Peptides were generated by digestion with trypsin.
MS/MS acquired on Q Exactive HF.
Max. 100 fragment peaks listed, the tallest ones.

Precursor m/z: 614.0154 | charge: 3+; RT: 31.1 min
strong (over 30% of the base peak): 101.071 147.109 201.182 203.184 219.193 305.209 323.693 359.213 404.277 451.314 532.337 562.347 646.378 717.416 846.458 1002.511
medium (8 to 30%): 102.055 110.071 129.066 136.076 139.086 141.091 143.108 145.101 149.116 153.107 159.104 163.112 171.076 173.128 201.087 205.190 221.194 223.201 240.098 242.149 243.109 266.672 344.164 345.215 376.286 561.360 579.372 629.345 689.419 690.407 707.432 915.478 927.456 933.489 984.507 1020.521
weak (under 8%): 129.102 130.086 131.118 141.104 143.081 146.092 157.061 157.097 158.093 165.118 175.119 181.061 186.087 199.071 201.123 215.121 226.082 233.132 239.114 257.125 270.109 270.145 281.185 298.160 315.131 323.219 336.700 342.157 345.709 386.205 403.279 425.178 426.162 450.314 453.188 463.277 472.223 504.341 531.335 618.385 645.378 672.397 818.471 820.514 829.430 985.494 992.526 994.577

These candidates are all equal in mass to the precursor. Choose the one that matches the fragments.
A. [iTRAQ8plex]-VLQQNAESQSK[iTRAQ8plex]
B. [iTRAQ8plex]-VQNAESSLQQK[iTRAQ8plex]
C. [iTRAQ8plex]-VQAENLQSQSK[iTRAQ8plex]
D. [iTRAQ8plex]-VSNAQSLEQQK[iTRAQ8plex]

Answer: B

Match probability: 99%
Fragment ions: 101.071 = immonium Q | 102.055 = immonium E | 158.093 = internal NA-CO | 173.128 = internal SL-CO | 186.087 = internal NA | 201.087 = internal AE | 201.123 = internal SL | 242.149 = internal LQ | 243.109 = internal QN | 257.125 = internal QQ | 305.209 = whole tag | 315.131 = internal NAE | 345.709 = y3-NH3 2+ | 376.286 = a1 | 404.277 = b1 | 451.314 = y1 | 504.341 = a2 | 532.337 = b2 | 561.360 = y2-H2O | 562.347 = y2-NH3 | 579.372 = y2 | 618.385 = a3 | 646.378 = b3 | 689.419 = y3-H2O | 690.407 = y3-NH3 | 707.432 = y3 | 717.416 = b4 | 820.514 = y4 | 829.430 = b5-NH3 | 846.458 = b5 | 915.478 = b6-H2O | 933.489 = b6 | 992.526 = a7 | 994.577 = y6 | 1002.511 = b7-H2O | 1020.521 = b7